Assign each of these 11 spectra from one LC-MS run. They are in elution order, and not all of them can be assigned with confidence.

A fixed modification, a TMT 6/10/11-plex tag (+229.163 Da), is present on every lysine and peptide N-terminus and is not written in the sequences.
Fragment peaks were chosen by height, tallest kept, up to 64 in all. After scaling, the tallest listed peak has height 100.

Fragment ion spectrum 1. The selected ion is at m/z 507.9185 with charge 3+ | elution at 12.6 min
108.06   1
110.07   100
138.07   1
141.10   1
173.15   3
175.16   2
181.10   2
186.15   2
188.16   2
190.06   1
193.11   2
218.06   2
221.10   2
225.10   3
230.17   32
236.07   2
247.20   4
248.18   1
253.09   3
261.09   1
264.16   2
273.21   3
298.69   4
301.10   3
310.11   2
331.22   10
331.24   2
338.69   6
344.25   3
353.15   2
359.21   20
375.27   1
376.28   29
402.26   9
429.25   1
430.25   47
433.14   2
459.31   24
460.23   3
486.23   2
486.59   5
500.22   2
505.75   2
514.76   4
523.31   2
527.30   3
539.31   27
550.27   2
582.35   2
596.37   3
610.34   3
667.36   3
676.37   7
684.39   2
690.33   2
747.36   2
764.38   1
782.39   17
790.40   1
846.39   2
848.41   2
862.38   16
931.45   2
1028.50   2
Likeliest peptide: EAPM[Dioxidation]GDHM[Oxidation]K (90%)
Mods: dioxidation on M4 and oxidation on M8; Chemical formula: C57[13C]8H106N14[15N]2O21S2
Peak labels: 110.07 is imm H, 430.25 is b(2), 230.17 is tag ion, 376.28 is y(1), 459.31 is y(2)-64, 359.21 is b(1), 862.38 is b(6), 331.22 is a(1), 402.26 is a(2), 486.59 is precursor-64(3+), 225.10 is int DH-28, 527.30 is b(3), 596.37 is y(3)-64, 253.09 is int DH, 433.14 is int PM[Dioxidation]GD, 523.31 is y(2), 690.33 is b(4), 747.36 is b(5), 1028.50 is y(7)-64, 931.45 is y(6)-64, 310.11 is int GDH, 500.22 is b(7)(2+), 261.09 is int PM[Dioxidation]

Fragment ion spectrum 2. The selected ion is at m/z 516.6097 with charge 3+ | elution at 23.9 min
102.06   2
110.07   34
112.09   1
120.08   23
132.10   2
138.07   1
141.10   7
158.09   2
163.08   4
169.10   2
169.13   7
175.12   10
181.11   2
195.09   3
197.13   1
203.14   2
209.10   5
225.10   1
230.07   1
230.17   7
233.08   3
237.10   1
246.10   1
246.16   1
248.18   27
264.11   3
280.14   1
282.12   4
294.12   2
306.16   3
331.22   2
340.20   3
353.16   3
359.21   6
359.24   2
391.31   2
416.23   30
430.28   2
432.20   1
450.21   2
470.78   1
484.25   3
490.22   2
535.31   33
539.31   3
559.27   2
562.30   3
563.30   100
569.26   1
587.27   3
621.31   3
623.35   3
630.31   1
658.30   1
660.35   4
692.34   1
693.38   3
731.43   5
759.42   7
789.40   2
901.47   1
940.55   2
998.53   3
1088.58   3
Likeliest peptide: EGFPVPAHGSHAL (99%)
Mods: only the fixed ones; Chemical formula: C68[13C]4H107N18[15N]O19
Peak labels: 563.30 is b(3), 110.07 is imm H, 535.31 is a(3), 416.23 is b(2), 120.08 is imm F, 141.10 is int PA-28, 759.42 is b(5), 169.13 is int PV-28, 230.17 is tag ion, 359.21 is b(1), 731.43 is a(5), 209.10 is int AH, 660.35 is b(4), 282.12 is int HGS, 195.09 is int HG, 621.31 is y(6), 340.20 is y(3), 484.25 is y(5), 264.11 is int HGS-18, 306.16 is int PAH, 587.27 is int PAHGSH, 353.16 is int AHGS, 789.40 is y(8), 132.10 is y(1), 203.14 is y(2), 450.21 is int PAHGS, 331.22 is a(1), 169.10 is int PA, 102.06 is imm E, 181.11 is int AH-28, 692.34 is y(7), 197.13 is int PV, 225.10 is int SH

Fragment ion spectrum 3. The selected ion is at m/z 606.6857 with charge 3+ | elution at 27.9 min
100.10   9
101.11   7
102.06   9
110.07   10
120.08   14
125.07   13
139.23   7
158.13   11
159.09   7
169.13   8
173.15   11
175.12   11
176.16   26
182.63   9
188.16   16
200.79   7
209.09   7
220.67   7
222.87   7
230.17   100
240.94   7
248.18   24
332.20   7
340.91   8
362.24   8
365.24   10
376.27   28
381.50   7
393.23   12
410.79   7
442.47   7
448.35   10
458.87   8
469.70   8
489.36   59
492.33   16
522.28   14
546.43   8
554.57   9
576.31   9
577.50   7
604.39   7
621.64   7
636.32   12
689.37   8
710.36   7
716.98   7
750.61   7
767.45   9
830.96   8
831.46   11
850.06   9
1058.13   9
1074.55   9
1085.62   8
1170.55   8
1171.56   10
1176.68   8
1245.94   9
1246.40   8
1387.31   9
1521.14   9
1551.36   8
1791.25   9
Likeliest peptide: YENGKYDIK picked at isotope +1 (99%)
Mods: only the fixed ones; Chemical formula: C75[13C]12H136N15[15N]3O23
Peak labels: 230.17 is tag ion, 489.36 is y(2), 376.27 is y(1), 522.28 is b(2), 393.23 is b(1), 636.32 is b(3), 365.24 is a(1), 767.45 is y(4), 102.06 is imm E, 604.39 is y(3)

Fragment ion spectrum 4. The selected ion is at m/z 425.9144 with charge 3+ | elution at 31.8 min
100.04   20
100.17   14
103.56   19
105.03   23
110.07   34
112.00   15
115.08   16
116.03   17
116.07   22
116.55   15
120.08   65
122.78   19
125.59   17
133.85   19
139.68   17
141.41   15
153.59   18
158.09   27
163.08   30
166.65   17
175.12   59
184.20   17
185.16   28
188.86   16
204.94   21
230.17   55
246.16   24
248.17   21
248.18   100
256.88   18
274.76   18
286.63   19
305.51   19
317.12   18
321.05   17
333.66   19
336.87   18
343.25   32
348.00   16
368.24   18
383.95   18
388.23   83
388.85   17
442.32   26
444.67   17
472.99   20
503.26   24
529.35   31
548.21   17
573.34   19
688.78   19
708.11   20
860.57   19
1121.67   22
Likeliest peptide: LVSAATDAAAR picked at isotope +1 (99%)
Mods: only the fixed ones; Chemical formula: C51[13C]4H96N15[15N]O18
Peak labels: 388.23 is y(4), 175.12 is y(1), 230.17 is tag ion, 343.25 is b(1), 529.35 is b(3), 158.09 is y(1)-17, 442.32 is b(2), 246.16 is y(2), 503.26 is y(5)

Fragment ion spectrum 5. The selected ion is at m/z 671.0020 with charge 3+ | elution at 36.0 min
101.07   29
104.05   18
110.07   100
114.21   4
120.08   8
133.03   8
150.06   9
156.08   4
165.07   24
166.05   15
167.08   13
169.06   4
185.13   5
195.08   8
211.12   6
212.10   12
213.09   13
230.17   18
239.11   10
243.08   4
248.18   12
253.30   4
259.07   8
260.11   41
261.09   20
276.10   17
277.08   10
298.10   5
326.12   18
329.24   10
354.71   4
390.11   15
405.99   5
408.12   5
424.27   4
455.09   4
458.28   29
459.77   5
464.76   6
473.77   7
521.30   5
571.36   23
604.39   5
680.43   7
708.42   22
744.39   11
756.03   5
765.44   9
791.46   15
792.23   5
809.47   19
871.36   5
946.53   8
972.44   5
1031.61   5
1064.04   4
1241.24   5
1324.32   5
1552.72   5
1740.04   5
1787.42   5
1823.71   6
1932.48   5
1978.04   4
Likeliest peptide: VELHTHLAGQDGVMQM[Oxidation] (65%) / VELHTHLAGQDGVM[Oxidation]QM (30%)
The site of the modification is ambiguous.
Peak labels (best match): 110.07 is imm H, 260.11 is int MQ, 458.28 is b(2), 101.07 is imm Q, 571.36 is b(3), 708.42 is b(4), 809.47 is b(5), 230.17 is tag ion, 104.05 is imm M, 276.10 is y(2)-18, 166.05 is y(1), 791.46 is b(5)-18, 744.39 is b(12)(2+), 239.11 is int HT, 329.24 is b(1), 277.08 is y(2)-17, 946.53 is b(6), 680.43 is a(4), 473.77 is b(6)(2+), 211.12 is int HT-28, 464.76 is b(6)-18(2+), 521.30 is b(7)-18(2+), 408.12 is y(3)-17, 185.13 is int LA, 354.71 is b(4)(2+)

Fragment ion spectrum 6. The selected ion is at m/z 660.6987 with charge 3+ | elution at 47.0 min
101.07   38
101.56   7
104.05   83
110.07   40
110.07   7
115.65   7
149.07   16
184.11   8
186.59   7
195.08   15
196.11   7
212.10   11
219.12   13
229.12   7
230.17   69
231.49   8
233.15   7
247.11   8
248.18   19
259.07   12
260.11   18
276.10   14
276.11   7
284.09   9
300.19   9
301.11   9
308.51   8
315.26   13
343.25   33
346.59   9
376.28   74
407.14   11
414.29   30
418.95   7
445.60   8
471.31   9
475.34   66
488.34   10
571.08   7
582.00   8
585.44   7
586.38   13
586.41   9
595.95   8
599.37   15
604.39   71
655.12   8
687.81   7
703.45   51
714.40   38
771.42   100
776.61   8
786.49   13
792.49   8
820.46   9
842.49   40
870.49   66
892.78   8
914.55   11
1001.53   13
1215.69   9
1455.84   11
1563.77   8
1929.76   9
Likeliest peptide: LAGDTARSATSDEVK picked at isotope +1 (80%)
Peak labels: 376.28 is y(1), 604.39 is y(3), 230.17 is tag ion, 475.34 is y(2), 343.25 is b(1), 414.29 is b(2), 315.26 is a(1), 586.38 is y(3)-18, 471.31 is b(3)

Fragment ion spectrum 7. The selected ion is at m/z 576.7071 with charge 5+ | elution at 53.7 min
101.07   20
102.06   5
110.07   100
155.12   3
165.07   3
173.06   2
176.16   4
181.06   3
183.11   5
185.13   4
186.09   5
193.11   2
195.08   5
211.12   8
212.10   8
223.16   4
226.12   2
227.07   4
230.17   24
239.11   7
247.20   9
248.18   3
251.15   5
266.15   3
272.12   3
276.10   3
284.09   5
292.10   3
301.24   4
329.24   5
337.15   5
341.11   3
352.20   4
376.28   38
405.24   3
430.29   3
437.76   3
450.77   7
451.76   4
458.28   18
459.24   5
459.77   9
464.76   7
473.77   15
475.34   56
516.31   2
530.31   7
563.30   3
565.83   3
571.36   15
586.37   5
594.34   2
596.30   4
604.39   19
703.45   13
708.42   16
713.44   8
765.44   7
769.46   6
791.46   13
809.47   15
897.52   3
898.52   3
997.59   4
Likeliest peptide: VELHTHLAGQDGIMQMVEVKEG (85%)
Mods: only the fixed ones; Chemical formula: C119[13C]8H209N31[15N]2O38S2
Peak labels: 110.07 is imm H, 230.17 is tag ion, 101.07 is imm Q, 458.28 is b(2), 708.42 is b(4), 571.36 is b(3), 809.47 is b(5), 473.77 is b(6)(2+), 791.46 is b(5)-18, 530.31 is b(7)(2+), 464.76 is b(6)-18(2+), 329.24 is b(1), 586.37 is int EVK, 102.06 is imm E, 352.20 is int LHT, 301.24 is a(1), 565.83 is b(8)(2+), 430.29 is a(2), 405.24 is b(5)(2+), 594.34 is b(9)(2+)

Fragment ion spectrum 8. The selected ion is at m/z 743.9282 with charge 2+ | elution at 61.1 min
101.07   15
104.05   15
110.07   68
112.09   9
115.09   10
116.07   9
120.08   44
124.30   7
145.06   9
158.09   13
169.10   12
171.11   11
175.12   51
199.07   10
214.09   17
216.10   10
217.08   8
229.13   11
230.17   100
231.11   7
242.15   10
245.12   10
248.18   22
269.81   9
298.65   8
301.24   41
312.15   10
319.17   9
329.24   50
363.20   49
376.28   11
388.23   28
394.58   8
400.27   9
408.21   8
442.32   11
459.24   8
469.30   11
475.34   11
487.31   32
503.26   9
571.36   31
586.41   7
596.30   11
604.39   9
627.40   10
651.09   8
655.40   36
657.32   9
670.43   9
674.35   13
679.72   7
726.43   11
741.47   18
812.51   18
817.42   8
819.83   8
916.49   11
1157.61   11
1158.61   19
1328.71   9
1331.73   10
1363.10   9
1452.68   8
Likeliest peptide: VLEVAAPVDTSR picked at isotope +1 (99%)
Mods: only the fixed ones; Chemical formula: C62[13C]4H113N16[15N]O21
Peak labels: 230.17 is tag ion, 175.12 is y(1), 329.24 is b(1), 363.20 is y(3), 301.24 is a(1), 571.36 is b(3), 1158.61 is y(11)+i, 741.47 is b(5), 812.51 is b(6), 158.09 is y(1)-17, 674.35 is y(6), 1157.61 is y(11), 442.32 is b(2), 312.15 is int PVD, 242.15 is int VAA, 245.12 is y(2)-17, 112.09 is imm R-17, 657.32 is y(6)-17, 670.43 is b(4)

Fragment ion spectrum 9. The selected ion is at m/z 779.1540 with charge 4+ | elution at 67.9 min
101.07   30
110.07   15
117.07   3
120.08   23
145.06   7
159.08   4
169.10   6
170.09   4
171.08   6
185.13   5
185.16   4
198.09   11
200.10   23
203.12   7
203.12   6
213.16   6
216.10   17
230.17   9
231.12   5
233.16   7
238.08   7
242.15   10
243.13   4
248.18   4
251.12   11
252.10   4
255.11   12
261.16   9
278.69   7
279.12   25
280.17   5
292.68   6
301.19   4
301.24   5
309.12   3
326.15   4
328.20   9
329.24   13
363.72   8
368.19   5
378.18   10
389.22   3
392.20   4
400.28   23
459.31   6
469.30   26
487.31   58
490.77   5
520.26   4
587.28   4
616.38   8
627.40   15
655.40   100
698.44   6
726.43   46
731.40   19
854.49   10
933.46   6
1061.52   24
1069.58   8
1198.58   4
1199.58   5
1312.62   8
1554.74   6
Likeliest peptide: VASPAAQSGAIFMVIENHGASDDRLVSAA (99%)
Mods: only the fixed ones; Chemical formula: C131[13C]4H218N37[15N]O44S
Peak labels: 655.40 is b(5), 487.31 is b(3), 726.43 is b(6), 101.07 is imm Q, 469.30 is b(3)-18, 279.12 is int FM, 1061.52 is y(11), 200.10 is int AQ, 120.08 is imm F, 400.28 is b(2), 731.40 is y(7), 216.10 is int QS, 110.07 is imm H, 627.40 is a(5), 329.24 is b(1), 198.09 is int QS-18, 251.12 is int FM-28, 242.15 is int GAI, 854.49 is b(7), 378.18 is int FMV, 230.17 is tag ion, 261.16 is int IF, 616.38 is y(6), 1312.62 is y(13), 1069.58 is b(10), 233.16 is int IF-28, 145.06 is int SG, 1554.74 is y(15), 698.44 is a(6), 203.12 is int MV-28, 213.16 is int VI, 169.10 is int PA, 459.31 is a(3), 933.46 is y(9), 231.12 is int MV, 301.24 is a(1), 368.19 is int PAAQ, 185.13 is int AI, 1199.58 is y(12)+i, 159.08 is int AS, 243.13 is int IE, 392.20 is int IFM, 185.16 is int VI-28, 1198.58 is y(12), 117.07 is int SG-28, 389.22 is int GAIF

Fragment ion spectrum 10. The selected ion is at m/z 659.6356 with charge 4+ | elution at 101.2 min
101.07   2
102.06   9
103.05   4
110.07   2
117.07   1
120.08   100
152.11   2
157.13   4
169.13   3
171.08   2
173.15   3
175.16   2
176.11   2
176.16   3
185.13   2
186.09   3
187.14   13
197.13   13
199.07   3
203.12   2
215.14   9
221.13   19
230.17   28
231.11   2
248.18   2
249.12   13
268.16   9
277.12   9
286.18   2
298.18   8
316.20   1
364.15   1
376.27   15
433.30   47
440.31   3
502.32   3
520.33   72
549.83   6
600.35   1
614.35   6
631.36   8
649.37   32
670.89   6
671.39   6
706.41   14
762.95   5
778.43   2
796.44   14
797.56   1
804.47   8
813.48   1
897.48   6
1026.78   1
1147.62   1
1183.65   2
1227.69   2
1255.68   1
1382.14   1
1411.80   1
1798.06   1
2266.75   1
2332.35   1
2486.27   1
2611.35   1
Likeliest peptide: PLKEGDEIALTLTFESGK (99%)
Mods: only the fixed ones; Chemical formula: C111[13C]12H202N23[15N]3O36
Peak labels: 120.08 is imm F, 520.33 is y(3), 433.30 is y(2), 649.37 is y(4), 230.17 is tag ion, 221.13 is int TF-28, 376.27 is y(1), 706.41 is b(9)(2+), 796.44 is y(5), 249.12 is int TF, 187.14 is int LT-28, 197.13 is int LT-18, 277.12 is int FE, 268.16 is int ALT-18, 102.06 is imm E, 215.14 is int LT, 631.36 is y(4)-18, 804.47 is b(11)-18(2+), 897.48 is y(6), 671.39 is b(8)(2+)+i, 614.35 is b(7)(2+), 549.83 is b(6)(2+), 670.89 is b(8)(2+), 762.95 is b(10)(2+), 157.13 is int IA-28, 440.31 is b(2), 502.32 is y(3)-18, 286.18 is int ALT, 1227.69 is b(7), 778.43 is y(5)-18, 231.11 is int TF-18, 185.13 is int IA, 797.56 is b(3), 1411.80 is b(9), 364.15 is int FES, 813.48 is b(11)(2+)

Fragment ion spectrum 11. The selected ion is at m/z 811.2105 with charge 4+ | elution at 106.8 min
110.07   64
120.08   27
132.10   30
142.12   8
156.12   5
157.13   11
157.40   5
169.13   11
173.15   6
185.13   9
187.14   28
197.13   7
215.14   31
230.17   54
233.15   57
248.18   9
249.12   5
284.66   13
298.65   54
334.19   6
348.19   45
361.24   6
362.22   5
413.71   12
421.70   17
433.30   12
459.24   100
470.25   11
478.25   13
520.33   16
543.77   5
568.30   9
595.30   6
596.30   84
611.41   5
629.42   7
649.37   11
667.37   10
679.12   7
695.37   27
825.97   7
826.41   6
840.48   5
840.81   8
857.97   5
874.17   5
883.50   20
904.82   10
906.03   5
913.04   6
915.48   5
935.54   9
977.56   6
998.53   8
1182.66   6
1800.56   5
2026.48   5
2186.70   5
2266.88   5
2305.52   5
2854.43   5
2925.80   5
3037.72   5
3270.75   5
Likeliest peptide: GGDHVMLM[Oxidation]GLTKPLKEGDEIALTL (60%) / GGDHVM[Oxidation]LMGLTKPLKEGDEIALTL (30%)
The site of the modification is ambiguous.
Peak labels (best match): 459.24 is b(3), 596.30 is b(4), 110.07 is imm H, 233.15 is y(2), 230.17 is tag ion, 298.65 is b(4)(2+), 348.19 is b(5)(2+), 215.14 is y(2)-18, 132.10 is y(1), 695.37 is b(5), 413.71 is b(6)(2+), 157.13 is int IA-28, 470.25 is b(7)(2+), 667.37 is a(5), 904.82 is b(19)(3+), 568.30 is a(4), 185.13 is int IA, 629.42 is int GLTK, 826.41 is b(6), 543.77 is b(8)(2+), 857.97 is b(12)(2+)

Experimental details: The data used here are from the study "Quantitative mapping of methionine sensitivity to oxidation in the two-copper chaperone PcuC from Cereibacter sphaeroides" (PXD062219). Organism of origin: Cereibacter sphaeroides. The study asks whether copper-coordinating methionines of the periplasmic copper chaperone PcuC differ in oxidation sensitivity from non-coordinating ones, and whether copper binding changes this. Purified apo or copper-loaded PcuC was oxidised with 18O-labelled hydrogen peroxide over time or labelled with a methionine-specific oxaziridine probe at increasing doses. Per-residue oxidation was quantified by TMT-multiplexed LC-MS/MS in triplicate. Purified PcuC oxidised with H2 18O2 or oxaziridine probe, trypsin/Lys-C digested, TMT 6-plex labelled and pooled, desalted; nano-LC C18 (PepMap) gradient, Q Exactive Plus DDA Top10. Experimental condition: material: purified recombinant protein (PcuC). Enzyme: trypsin.